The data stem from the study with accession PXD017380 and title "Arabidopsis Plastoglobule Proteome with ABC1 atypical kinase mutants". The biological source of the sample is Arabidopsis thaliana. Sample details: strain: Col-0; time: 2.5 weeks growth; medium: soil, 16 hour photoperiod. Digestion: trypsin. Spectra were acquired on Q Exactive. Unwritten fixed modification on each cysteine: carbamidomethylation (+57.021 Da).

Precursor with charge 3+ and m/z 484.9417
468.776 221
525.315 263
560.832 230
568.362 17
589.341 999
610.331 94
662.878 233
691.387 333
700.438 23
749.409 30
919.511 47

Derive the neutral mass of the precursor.
M = (m/z − 1.00728) × 3 = 1451.803 Da.

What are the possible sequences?
AGFGALGIRPSPPGR (99%)

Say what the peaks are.
610.331  y6
468.776  y9(2+)
525.315  y10(2+)
560.832  y11(2+)
589.341  y12(2+)
662.878  y13(2+)
691.387  y14(2+)
749.409  y7-NH3
919.511  y9-NH3

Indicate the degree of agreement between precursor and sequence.
m/z calculated: 484.9405. Resulting error: +2.4 ppm.

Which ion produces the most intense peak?
The signal at m/z 589.341 is annotated y12(2+): the last 12 residues (GALGIRPSPPGR), charge 2+.